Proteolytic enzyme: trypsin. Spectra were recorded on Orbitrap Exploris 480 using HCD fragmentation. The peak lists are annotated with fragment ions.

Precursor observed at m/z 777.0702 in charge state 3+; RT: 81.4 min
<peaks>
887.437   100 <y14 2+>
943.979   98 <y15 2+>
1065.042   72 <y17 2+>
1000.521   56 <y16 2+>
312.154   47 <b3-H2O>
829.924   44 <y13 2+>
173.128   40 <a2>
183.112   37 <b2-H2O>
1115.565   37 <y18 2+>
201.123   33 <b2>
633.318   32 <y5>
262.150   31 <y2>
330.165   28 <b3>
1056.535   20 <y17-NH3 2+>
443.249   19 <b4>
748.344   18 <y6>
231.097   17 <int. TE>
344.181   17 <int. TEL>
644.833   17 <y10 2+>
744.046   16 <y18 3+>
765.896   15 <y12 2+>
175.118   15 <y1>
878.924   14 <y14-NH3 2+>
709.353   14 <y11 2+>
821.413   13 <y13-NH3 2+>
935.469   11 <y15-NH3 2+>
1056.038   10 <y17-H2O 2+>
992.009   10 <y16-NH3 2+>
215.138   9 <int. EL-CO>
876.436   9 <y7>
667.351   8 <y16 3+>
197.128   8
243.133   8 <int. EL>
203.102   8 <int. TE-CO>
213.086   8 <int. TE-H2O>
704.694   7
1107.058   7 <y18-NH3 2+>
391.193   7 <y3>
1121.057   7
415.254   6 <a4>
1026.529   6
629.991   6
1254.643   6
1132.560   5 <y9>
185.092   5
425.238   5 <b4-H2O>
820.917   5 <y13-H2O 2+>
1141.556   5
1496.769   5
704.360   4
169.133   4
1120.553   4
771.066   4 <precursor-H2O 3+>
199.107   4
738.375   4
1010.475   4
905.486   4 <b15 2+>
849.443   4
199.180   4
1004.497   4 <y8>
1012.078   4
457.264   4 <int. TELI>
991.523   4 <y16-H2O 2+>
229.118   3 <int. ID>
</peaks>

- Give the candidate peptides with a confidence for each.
  VTELIDQLERQQKDLEESR
Assignment confidence: very high